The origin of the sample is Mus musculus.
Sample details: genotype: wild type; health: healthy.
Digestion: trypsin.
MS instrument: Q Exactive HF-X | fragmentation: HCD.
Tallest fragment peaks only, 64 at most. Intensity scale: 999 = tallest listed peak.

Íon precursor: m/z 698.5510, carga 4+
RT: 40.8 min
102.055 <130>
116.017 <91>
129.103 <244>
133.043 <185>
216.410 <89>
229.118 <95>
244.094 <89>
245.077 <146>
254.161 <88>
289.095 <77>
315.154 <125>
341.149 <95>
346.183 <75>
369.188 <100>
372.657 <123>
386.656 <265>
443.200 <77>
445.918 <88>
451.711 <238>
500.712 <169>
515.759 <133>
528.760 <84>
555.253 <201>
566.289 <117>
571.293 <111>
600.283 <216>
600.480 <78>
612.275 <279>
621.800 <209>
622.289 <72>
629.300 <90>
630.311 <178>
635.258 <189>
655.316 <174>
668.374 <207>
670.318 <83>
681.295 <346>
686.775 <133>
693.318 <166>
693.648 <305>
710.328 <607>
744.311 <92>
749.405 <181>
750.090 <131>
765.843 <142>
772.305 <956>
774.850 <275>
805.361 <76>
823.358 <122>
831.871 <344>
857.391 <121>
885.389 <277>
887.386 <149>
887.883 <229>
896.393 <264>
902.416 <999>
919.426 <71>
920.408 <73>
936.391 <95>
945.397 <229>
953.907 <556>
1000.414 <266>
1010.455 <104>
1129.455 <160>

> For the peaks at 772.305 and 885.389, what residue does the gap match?
That is a gap of 113.084, so it matches leucine or isoleucine (L/I) (residue mass 113.084).

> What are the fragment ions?
346.183 is y3+; 635.258 is y5+; 805.361 is y7+; 902.416 is y8+; 451.711 is y8++; 515.759 is y9++; 566.289 is y10++; 630.311 is y11++; 710.328 is y12++; 774.850 is y13++; 831.871 is y14++; 896.393 is y15++; 953.907 is y16++; 1010.455 is y17++; 254.161 is b2+; 369.188 is b3+; 555.253 is b5+; 612.275 is b6+; 772.305 is b7+; 386.656 is b7++; 885.389 is b8+; 443.200 is b8++; 1000.414 is b9+; 500.712 is b9++; 1129.455 is b10+; 686.775 is b12++; 945.397 is b16++; 621.800 is y11-NH3++; 765.843 is y13-H2O++; 823.358 is y14-NH3++; 887.386 is y15-H2O++; 887.883 is y15-NH3++; 936.391 is b16-H2O++; 744.311 is a7+; 857.391 is a8+; 229.118 is internal ID; 244.094 is internal EN; 245.077 is internal DE; 289.095 is internal C(cam)Q; 102.055 is immonium E; 133.043 is immonium C(cam)

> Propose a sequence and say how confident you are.
- RPDGEGC(cam)IDENEC(cam)QTKPGIC(cam)ENGR	firm, 99%

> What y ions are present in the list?
y3, y5, y7, y8, y9, y10, y11, y12, y13, y14, y15, y16 and y17.